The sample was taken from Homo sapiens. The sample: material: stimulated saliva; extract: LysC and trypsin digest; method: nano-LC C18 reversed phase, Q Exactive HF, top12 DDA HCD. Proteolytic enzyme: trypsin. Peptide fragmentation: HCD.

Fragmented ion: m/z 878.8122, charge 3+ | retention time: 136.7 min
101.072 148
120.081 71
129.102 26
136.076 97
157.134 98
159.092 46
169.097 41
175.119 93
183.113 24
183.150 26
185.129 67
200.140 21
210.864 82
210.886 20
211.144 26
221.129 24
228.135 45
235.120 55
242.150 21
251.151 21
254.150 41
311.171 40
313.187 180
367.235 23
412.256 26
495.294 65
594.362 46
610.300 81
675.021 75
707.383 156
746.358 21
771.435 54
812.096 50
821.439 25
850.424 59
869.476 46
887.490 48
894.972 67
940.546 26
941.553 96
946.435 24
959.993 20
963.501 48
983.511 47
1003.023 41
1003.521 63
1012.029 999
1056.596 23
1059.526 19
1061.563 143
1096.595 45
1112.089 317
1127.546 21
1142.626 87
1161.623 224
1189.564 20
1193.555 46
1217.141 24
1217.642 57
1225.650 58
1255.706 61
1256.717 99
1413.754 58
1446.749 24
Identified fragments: {"175.12": "y1", "1413.75": "y12", "707.38": "y12++", "821.44": "y14++", "894.97": "y15++", "963.50": "y16++", "1012.03": "y17++", "1061.56": "y18++", "1112.09": "y19++", "1161.62": "y20++", "1225.65": "y21++", "185.13": "b2", "313.19": "b3", "412.26": "b4", "1003.02": "y17-H2O++", "1003.52": "y17-NH3++", "1217.14": "y21-NH3++", "495.29": "b5-H2O", "594.36": "b6-H2O", "157.13": "a2", "200.14": "internal QV-CO", "228.14": "internal QV", "235.12": "internal PH", "242.15": "internal LQ", "610.30": "internal PHFLD", "101.07": "immonium Q", "120.08": "immonium F", "159.09": "immonium W", "1217.64": "y21-NH3++ isotope"}
First choice: ALQVTVPHFLDWSGEALQPTRIR (90%)
Calculated mass: 2633.4078 Da
Backbone bonds with an ion: 10 of 22
Protein's organism: Homo sapiens